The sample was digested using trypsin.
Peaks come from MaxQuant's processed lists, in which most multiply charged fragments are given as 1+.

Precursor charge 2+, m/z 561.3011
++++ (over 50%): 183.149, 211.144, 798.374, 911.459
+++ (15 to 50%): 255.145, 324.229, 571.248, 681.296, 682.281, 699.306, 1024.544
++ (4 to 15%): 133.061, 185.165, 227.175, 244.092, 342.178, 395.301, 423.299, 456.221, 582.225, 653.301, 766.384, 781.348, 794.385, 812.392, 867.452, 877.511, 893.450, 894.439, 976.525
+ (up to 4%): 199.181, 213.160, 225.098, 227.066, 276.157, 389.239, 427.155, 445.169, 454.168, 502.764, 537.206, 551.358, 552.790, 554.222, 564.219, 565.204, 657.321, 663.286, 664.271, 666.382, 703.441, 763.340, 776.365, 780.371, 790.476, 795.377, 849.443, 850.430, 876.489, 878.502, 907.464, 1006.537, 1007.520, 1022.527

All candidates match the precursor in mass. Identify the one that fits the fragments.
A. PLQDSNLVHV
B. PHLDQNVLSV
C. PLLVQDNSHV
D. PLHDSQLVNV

C; PLLVQDNSHV. b and y ions with a match: 6 for A, 2 for B, 15 for C and 4 for D.

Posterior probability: 99%
Identified fragments: 183.149 is a(2), 185.165 is internal LV-CO, 199.181 is internal LL-CO, 211.144 is b(2), 213.160 is internal LV, 225.098 is internal SH, 227.175 is internal LL, 244.092 is internal QD, 255.145 is y(2), 324.229 is b(3), 342.178 is y(3), 395.301 is a(4), 423.299 is b(4), 445.169 is internal QDNS, 454.168 is internal DNSH, 456.221 is y(4), 502.764 is b(9)^2+, 551.358 is b(5), 552.790 is p-NH3^2+, 554.222 is y(5)-NH3, 571.248 is y(5), 666.382 is b(6), 681.296 is y(6)-H2O, 682.281 is y(6)-NH3, 699.306 is y(6), 780.371 is y(7)-H2O, 781.348 is y(7)-NH3, 798.374 is y(7), 849.443 is b(8)-H2O, 850.430 is b(8)-NH3, 867.452 is b(8), 893.450 is y(8)-H2O, 894.439 is y(8)-NH3, 911.459 is y(8), 1006.537 is y(9)-H2O, 1007.520 is y(9)-NH3, 1024.544 is y(9)